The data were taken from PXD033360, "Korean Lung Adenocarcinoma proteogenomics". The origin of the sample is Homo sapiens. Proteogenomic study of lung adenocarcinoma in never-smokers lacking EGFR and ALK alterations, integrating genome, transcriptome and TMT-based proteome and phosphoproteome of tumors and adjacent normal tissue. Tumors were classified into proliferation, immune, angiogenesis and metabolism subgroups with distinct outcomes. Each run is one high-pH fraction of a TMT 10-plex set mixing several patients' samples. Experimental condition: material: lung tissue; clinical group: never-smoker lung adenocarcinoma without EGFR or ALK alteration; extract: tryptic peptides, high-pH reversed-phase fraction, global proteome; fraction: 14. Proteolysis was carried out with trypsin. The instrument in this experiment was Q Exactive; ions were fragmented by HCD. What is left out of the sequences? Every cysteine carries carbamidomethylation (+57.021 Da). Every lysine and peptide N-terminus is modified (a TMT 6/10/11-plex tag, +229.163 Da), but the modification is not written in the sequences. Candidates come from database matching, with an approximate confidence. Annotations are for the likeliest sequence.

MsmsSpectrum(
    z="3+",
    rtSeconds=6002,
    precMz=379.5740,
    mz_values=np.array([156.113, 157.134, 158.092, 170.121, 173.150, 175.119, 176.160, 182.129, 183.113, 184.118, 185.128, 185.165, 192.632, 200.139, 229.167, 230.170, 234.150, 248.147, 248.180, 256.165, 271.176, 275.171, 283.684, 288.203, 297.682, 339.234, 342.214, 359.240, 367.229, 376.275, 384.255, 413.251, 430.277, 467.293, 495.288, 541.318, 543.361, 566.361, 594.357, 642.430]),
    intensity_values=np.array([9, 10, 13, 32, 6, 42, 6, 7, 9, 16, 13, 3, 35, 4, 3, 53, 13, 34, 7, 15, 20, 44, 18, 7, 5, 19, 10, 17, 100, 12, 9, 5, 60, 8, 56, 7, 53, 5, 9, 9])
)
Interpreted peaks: b1 367.229 | y4 430.277 | b2 495.288 | y5 543.361 | whole tag 230.170 | y1 175.119 | b2²⁺ 248.147 | y2-NH3 271.176 | a1 339.234 | y3 359.240 | b1²⁺ 184.118 | int(LAA) 256.165 | int(LA) 185.128 | y1-NH3 158.092 | int(LA-CO) 157.134 | y3-NH3 342.214 | b3 594.357 | y6 642.430 | a2 467.293 | y2 288.203 | y4-NH3 413.251 | b3²⁺ 297.682 | a3 566.361
Leading candidate: HQVLAALR (99%)
Modifications: only the fixed ones
Chemical formula: C48[13C]4H90N15[15N]O12
Precursor error: -2.4 ppm
Intensity explained: 72%
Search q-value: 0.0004
Species: Homo sapiens
Residues whose order the peaks leave open: none